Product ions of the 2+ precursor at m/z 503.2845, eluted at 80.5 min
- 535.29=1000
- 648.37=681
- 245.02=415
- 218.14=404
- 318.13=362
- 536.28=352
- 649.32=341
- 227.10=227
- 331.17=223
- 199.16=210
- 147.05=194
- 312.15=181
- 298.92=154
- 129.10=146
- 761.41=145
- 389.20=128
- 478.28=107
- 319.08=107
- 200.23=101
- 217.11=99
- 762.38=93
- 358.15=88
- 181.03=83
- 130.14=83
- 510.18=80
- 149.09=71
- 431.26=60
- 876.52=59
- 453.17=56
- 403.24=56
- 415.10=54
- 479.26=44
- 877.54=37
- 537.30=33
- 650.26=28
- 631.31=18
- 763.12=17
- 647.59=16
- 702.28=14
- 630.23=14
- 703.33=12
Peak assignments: y(1) at 147.05; y(2) at 218.14; y(3) at 331.17; y(4) at 478.28; y(5) at 535.29; y(6) at 648.37; y(7) at 761.41; y(8) at 876.52; b(2) at 245.02; b(3) at 358.15; y(1)-H2O at 129.10; y(6)-NH3 at 631.31; b(2)-H2O at 227.10; b(4)-H2O at 453.17; b(5)-H2O at 510.18; a(2) at 217.11; y(4) isotope at 479.26; y(5) isotope at 536.28; y(6) isotope at 649.32; y(7) isotope at 762.38; y(8) isotope at 877.54
Best candidate: EDILGFLAK
Confidence: confident
Mods: none | Formula: C47H76N10O14 | Mass error: +0.2 ppm | Cleavages seen: 8 of 8 | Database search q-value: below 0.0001 | Neutral mass: 1004.554 Da

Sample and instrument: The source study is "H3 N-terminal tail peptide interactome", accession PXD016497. Species of origin: Xenopus laevis. Experimental condition: material: egg extract; extract: biotinylated H3.3 N-terminal tail peptide pull-down, streptavidin beads. Proteins were subjected to digestion with trypsin. Acquisition: HCD on Orbitrap Fusion. MS2 resolution: low (0.5 m/z tolerance).